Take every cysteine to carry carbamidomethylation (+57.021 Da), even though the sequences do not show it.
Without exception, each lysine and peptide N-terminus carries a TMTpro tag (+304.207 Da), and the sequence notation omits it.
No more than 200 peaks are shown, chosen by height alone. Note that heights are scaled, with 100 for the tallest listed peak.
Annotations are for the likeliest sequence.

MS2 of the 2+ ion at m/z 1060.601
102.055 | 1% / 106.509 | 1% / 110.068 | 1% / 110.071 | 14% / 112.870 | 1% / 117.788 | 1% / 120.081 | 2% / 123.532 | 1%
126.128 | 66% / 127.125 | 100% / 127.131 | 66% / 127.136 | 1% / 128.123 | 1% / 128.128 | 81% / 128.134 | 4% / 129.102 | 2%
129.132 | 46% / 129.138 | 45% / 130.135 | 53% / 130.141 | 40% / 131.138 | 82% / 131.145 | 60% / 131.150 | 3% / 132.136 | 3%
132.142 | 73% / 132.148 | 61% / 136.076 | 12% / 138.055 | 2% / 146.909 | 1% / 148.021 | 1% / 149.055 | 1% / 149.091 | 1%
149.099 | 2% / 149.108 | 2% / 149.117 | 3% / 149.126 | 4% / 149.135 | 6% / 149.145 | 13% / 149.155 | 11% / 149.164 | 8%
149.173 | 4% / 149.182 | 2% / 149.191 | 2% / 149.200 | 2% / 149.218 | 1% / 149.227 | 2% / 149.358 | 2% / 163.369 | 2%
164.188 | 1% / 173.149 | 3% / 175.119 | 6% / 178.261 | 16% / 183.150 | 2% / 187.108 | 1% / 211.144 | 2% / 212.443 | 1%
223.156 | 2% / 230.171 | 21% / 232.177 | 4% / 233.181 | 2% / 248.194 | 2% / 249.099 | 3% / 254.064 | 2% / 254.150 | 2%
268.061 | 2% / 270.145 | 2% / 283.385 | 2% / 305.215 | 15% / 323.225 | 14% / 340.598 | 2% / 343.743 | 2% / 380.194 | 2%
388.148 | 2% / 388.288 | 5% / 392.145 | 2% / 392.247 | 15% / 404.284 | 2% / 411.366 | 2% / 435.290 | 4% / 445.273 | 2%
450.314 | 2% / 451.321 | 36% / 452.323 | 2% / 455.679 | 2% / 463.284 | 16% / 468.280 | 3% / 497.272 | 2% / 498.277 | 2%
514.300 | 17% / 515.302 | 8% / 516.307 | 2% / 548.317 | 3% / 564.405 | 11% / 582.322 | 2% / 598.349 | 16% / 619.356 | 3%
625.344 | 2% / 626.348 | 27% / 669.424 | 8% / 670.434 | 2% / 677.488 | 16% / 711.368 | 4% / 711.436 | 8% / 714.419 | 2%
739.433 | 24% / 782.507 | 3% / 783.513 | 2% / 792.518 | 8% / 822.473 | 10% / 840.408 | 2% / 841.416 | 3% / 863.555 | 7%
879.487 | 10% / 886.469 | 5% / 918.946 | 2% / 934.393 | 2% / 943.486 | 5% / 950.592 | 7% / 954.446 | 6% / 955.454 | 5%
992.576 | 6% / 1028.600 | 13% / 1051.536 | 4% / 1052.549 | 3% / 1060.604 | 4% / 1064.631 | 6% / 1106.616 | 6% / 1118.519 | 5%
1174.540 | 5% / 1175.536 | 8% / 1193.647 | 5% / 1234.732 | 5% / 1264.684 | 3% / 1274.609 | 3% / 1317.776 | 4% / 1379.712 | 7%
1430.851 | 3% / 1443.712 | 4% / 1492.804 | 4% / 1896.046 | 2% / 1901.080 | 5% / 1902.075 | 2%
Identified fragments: 127.13 -> reporter ion, 131.14 -> reporter ion, 128.13 -> reporter ion, 132.14 -> reporter ion, 126.13 -> reporter ion, 127.13 -> reporter ion, 132.15 -> reporter ion, 131.15 -> reporter ion, 130.14 -> reporter ion, 129.13 -> reporter ion, 129.14 -> reporter ion, 130.14 -> reporter ion, 451.32 -> y1, 626.35 -> b3, 739.43 -> b4, 598.35 -> a3, 677.49 -> y3, 463.28 -> b2, 392.25 -> b1, 305.22 -> whole tag, 1028.60 -> prec-CH4SO²⁺, 136.08 -> immonium Y, 564.41 -> y2, 822.47 -> b5-CH4SO, 879.49 -> b6-CH4SO, 792.52 -> y4, 711.44 -> a4, 950.59 -> y6, 863.56 -> y5, 1379.71 -> b11-CH4SO, 1064.63 -> y7, 992.58 -> b7-CH4SO, 1106.62 -> b8-CH4SO, 886.47 -> b5, 1234.73 -> y9, 943.49 -> b6, 1193.65 -> b9-CH4SO, 128.13 -> reporter ion, 1492.80 -> b12-CH4SO, 435.29 -> a2, 1060.60 -> prec²⁺, 1443.71 -> b11, 1317.78 -> y10-CH4SO, 1430.85 -> y11-CH4SO, 132.14 -> reporter ion, 1264.68 -> b10-CH4SO, 131.15 -> reporter ion, 388.15 -> NSAD internal, 445.27 -> b2-H2O, 452.32 -> y1 iso1, 127.14 -> reporter ion, 128.12 -> reporter ion
Sequence: SAYLM[+15.9949]GLNSADLLK
Confidence: secure
Runners-up: none
Modified residues: oxidation on M5; Formula: C82[13C]14H160N18[15N]4O28S; Calculated monoisotopic mass: 2119.1844 Da; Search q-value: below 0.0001; Observed mass: 2119.187 Da; Order not shown by the fragments: none

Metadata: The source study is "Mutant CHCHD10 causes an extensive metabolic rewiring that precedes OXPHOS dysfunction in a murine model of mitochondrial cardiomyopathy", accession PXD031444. Taxonomy: Mus musculus. Recorded for this sample: material: heart. Cleaved with trypsin. Data were collected with HCD fragmentation on Orbitrap Fusion Lumos.